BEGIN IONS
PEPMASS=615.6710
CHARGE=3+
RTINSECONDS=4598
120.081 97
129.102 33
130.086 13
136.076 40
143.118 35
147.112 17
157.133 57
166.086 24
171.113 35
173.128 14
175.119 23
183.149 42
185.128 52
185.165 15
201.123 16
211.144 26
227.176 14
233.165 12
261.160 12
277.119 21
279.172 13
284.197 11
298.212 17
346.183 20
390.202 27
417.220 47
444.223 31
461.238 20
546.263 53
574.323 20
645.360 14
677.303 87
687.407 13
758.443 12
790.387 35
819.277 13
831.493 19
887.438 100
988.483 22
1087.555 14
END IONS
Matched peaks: 175.119 is y1 +R | 346.183 is y3 +GN | 417.220 is y4 +A | 546.263 is y5 +E | 677.303 is y6 +M | 790.387 is y7 +L | 887.438 is y8 +P | 444.223 is y8++ | 988.483 is y9 +T | 1087.555 is y10 +V | 185.128 is b2 +AL | 298.212 is b3 +I | 574.323 is b5 +FE | 687.407 is b6 +L | 758.443 is b7 +A | 157.133 is a2 | 143.118 is internal AV-CO | 171.113 is internal AV | 173.128 is internal VT-CO | 183.149 is internal PL-CO | 201.123 is internal VT | 211.144 is internal PL | 227.176 is internal LI | 233.165 is internal IF-CO | 261.160 is internal IF | 277.119 is internal FE | 284.197 is internal LAV | 390.202 is internal IFE | 461.238 is internal FELA | 120.081 is immonium F
Peptide: ALIFELAVTPLMEAGNR
Match confidence: 99%
Close rivals: none
Elemental formula: C83H137N21O24S
Calculated monoisotopic mass: 1843.9866 Da
Bond coverage: 13 of 16

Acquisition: enzyme=trypsin. Recorded with HCD fragmentation (instrument: Orbitrap Exploris 480).